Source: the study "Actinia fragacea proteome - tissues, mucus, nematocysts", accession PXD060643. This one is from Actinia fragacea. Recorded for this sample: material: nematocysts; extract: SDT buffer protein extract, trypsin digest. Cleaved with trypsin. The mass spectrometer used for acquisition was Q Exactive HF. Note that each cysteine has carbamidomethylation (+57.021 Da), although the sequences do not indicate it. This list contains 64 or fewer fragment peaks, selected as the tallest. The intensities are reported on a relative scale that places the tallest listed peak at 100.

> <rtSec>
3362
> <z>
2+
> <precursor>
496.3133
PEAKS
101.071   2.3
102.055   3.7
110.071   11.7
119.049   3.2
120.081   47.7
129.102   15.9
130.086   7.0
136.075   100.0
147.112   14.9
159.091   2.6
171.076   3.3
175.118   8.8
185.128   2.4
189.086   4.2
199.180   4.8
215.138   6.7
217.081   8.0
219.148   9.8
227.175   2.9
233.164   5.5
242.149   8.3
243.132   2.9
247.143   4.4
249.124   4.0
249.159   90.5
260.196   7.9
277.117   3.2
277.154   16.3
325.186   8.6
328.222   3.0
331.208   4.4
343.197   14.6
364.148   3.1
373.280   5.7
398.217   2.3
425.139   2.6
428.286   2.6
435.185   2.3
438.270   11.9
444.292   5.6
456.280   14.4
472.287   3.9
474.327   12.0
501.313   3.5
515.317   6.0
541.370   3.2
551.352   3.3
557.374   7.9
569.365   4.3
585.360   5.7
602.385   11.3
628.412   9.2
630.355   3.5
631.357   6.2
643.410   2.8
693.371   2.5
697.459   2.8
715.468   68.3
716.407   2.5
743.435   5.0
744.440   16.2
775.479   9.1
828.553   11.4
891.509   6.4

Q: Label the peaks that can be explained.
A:
  147.11 y(1) +K
  260.20 y(2) +I
  373.28 y(3) +L
  474.33 y(4) +T
  602.39 y(5) +Q
  715.47 y(6) +L
  828.55 y(7) +I
  277.15 b(2) +YI
  129.10 y(1)-H2O
  130.09 y(1)-NH3
  585.36 y(5)-NH3
  697.46 y(6)-H2O
  249.16 a(2)
  199.18 internal IL-CO
  215.14 internal TL
  227.18 internal IL
  242.15 internal LQ
  325.19 internal LQT-H2O
  328.22 internal TLI
  343.20 internal LQT
  456.28 internal ILQT
  101.07 immonium Q
  136.08 immonium Y

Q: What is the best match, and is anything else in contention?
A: YILQTLIK
Estimated confidence: 99%

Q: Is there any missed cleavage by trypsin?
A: No, none.

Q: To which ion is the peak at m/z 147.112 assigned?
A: m/z 147.112 is identified as y(1), representing the last residue (K), charge 1+.

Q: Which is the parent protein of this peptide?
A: glutamine--fructose-6-phosphate transaminase (isomerizing) (LOC116298194, A0A6P8IAX9, Actinia tenebrosa), residues 18 to 25.

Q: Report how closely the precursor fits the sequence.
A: The expected m/z is 496.3130, making the error +0.7 ppm.